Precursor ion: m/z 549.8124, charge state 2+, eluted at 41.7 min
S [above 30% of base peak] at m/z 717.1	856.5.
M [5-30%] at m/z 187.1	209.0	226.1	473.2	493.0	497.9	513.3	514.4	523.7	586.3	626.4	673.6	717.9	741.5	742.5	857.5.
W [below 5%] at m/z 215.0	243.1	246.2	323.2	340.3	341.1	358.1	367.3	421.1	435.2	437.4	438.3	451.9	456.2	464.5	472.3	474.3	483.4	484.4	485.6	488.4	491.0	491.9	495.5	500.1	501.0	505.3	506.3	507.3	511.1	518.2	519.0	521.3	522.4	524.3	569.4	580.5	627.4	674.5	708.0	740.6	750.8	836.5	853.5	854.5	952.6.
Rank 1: NKDDIPGIVK
How sure: almost certain
Other possibilities: none
Calculated monoisotopic mass: 1097.6081 Da
Precursor mass error: +2.0 ppm
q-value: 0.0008
Protein: Large ribosomal subunit protein uL2 (rplB, Q601L2)
Location: 71-80
Measured neutral mass: 1097.610 Da
Stretches of unproven order: P6-I8
Peak annotations: 856.5 is y8, 513.3 is y5, 741.5 is y7, 626.4 is y6, 493.0 is y9 2+, 857.5 is y8 iso1, 514.4 is y5 iso1, 586.3 is b5, 473.2 is b4, 226.1 is b2-NH3, 742.5 is y7 iso1, 853.5 is b8, 627.4 is y6 iso1, 341.1 is b3-NH3, 952.6 is b9, 358.1 is b3, 456.2 is b4-NH3, 246.2 is y2, 243.1 is b2, 854.5 is b8 iso1, 836.5 is b8-NH3

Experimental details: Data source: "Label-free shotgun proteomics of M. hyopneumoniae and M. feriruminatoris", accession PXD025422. The study covers Mesomycoplasma hyopneumoniae 232 and Mycoplasma feriruminatoris. Washed cell pellets lysed in urea or SDS (FASP) buffer, reduced, alkylated, digested with Lys-C then trypsin, C18 desalted; nanoLC C18 120 min gradient on LTQ-Orbitrap Velos Pro, positive DDA top-20 CID. Experimental condition: strain: 232; material: cells; medium: Hayflick medium without glucose with 0.5% sodium pyruvate; time: 48 h growth. For digestion, trypsin was used. Data were collected with CID fragmentation on LTQ Orbitrap Velos. Low-resolution MS/MS; allow 0.5 m/z on fragment masses.